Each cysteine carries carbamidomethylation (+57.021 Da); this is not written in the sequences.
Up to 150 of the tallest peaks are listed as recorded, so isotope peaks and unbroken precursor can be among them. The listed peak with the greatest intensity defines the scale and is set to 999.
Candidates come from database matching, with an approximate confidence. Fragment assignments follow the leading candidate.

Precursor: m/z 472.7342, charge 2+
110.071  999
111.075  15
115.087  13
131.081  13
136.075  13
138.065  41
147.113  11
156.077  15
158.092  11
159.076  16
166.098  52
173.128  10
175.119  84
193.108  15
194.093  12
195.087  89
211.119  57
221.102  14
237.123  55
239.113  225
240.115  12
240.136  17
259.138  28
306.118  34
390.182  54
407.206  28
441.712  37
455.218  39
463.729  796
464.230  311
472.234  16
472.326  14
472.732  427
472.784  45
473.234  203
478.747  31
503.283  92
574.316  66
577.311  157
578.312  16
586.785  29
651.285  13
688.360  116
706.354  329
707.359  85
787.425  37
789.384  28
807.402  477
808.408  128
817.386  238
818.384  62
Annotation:
175.12  y1
407.21  y3
577.31  y5
706.35  y6
807.40  y7
239.11  b2
158.09  y1-NH3
259.14  y2-NH3
390.18  y3-NH3
789.38  y7-H2O
221.10  b2-H2O
651.29  b6-H2O
211.12  a2
463.73  precursor-H2O 2+
472.73  precursor 2+
110.07  imm(H)
111.08  imm(H) iso1
240.12  b2 iso1
464.23  precursor-H2O 2+ iso1
473.23  precursor 2+ iso1
578.31  y5 iso1
707.36  y6 iso1
808.41  y7 iso1
Likeliest peptide: HTEGIMTR
Probability: 0.99
Mods: none
Chemical formula: C38H65N13O13S
Calculated mass: 943.4546 Da
Precursor mass error: -0.7 ppm
Intensity explained: 79%
Cleavages seen: 5 of 7
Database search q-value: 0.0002
From protein: Lysophospholipase, putative (BN1205_033790, B9QG70)
Protein positions: 321-328
Protein's organism: Toxoplasma gondii
Observed mass: 943.454 Da
Residues whose order the peaks leave open: G4-I5, M6-T7
Further peaks fit a co-eluting peptide: GTVNAPTASK [z=2] - y1 147.11, b2 159.08, y5 503.28, y6 574.32, y7 688.36, y8 787.43

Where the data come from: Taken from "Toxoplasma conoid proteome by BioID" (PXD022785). Sample organism: Toxoplasma gondii RH. The study sought to identify conoid-associated proteins in Toxoplasma gondii tachyzoites by proximity biotinylation (BioID). Three apical bait proteins (SAS6L, RNG2, MORN3) were fused to the biotin ligase BirA*, and streptavidin-enriched proteins were compared with those from the untagged parental line by label-free spectral counting. Conditions of this sample: strain: RH Δku80 TATi; material: tachyzoites; treatment: biotin; dose: 150 µM; time: 24 h; medium: ED1 medium in human foreskin fibroblasts; extract: streptavidin pulldown. Digestion: trypsin. Mass spectrometer used: Q Exactive.